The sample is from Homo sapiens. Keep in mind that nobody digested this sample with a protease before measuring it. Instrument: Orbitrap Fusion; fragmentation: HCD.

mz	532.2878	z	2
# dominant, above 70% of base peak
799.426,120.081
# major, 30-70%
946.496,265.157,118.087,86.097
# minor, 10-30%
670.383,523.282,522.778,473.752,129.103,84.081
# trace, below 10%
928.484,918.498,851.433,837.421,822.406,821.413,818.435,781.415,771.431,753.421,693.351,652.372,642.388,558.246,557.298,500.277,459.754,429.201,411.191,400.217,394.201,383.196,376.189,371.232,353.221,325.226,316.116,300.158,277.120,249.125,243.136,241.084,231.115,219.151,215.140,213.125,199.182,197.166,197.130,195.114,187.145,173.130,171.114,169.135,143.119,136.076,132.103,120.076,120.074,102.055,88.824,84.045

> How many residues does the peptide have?
Residue count: 9.

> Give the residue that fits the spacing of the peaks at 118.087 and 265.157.
Taking the difference yields 147.070, in agreement with phenylalanine (F), residue mass 147.068.

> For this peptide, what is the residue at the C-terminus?
The residue is valine (V).

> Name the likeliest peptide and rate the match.
KIEEGIEFV (0.99)

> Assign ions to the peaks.
84.045 imm(E-H2O) | 84.081 imm(K-NH3) | 86.097 imm(L/I) | 102.055 imm(E) | 118.087 y(1) | 120.081 imm(F) | 143.119 internal GI-CO | 171.114 internal GI | 215.140 internal IE-CO | 243.136 internal IE | 249.125 internal EF-CO | 265.157 y(2) | 277.120 internal EF | 300.158 internal EGI | 316.116 internal EEG | 353.221 b(3)-H2O | 371.232 b(3) | 376.189 y(3)-H2O | 394.201 y(3) | 400.217 b(7)^2 | 429.201 internal IEEG | 473.752 b(8)^2 | 500.277 b(4) | 523.282 precursor-H2O^2 | 557.298 b(5) | 642.388 a(6) | 652.372 b(6)-H2O | 670.383 b(6) | 693.351 y(6) | 771.431 a(7) | 781.415 b(7)-H2O | 799.426 b(7) | 918.498 a(8) | 928.484 b(8)-H2O | 946.496 b(8)